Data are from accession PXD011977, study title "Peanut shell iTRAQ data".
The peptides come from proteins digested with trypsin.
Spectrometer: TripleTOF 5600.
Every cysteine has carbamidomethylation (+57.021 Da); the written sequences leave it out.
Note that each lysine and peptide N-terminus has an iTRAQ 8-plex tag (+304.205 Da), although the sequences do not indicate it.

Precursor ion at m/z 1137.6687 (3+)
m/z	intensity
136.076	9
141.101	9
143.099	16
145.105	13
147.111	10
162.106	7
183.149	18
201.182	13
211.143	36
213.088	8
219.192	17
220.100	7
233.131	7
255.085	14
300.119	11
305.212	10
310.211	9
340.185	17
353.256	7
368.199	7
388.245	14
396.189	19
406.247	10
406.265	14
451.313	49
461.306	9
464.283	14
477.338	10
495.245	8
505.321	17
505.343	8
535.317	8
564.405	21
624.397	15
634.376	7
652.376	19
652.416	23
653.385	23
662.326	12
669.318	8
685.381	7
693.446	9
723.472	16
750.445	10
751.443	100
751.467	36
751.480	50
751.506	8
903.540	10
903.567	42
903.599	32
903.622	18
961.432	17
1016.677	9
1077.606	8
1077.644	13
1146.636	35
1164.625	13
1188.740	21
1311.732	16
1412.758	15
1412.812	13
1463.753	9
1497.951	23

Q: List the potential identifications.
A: TVFVPTGASFTSETIAPLVATLPLEIK, 0.99

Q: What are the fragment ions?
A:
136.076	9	unassigned
141.101	9	unassigned
143.099	16	unassigned
145.105	13	unassigned
147.111	10	unassigned
162.106	7	unassigned
183.149	18	unassigned
201.182	13	unassigned
211.143	36	unassigned
213.088	8	unassigned
219.192	17	unassigned
220.100	7	unassigned
233.131	7	unassigned
255.085	14	unassigned
300.119	11	unassigned
305.212	10	intact tag
310.211	9	int(PLV)
340.185	17	int(PLE)
353.256	7	unassigned
368.199	7	unassigned
388.245	14	unassigned
396.189	19	unassigned
406.247	10	unassigned
406.265	14	b1
451.313	49	y1
461.306	9	unassigned
464.283	14	unassigned
477.338	10	a2
495.245	8	unassigned
505.321	17	b2
505.343	8	unassigned
535.317	8	unassigned
564.405	21	y2
624.397	15	a3
634.376	7	b3-H2O
652.376	19	unassigned
652.416	23	unassigned
653.385	23	unassigned
662.326	12	unassigned
669.318	8	unassigned
685.381	7	unassigned
693.446	9	y3
723.472	16	a4
750.445	10	unassigned
751.443	100	unassigned
751.467	36	b4
751.480	50	unassigned
751.506	8	unassigned
903.540	10	unassigned
903.567	42	y5
903.599	32	unassigned
903.622	18	unassigned
961.432	17	unassigned
1016.677	9	y6
1077.606	8	b8
1077.644	13	unassigned
1146.636	35	b9-H2O
1164.625	13	unassigned
1188.740	21	y8
1311.732	16	b10
1412.758	15	b11
1412.812	13	unassigned
1463.753	9	unassigned
1497.951	23	y11

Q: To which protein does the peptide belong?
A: ATP citrate synthase (Ahy_A05g025243, A0A445D8E6), residues 158 to 184.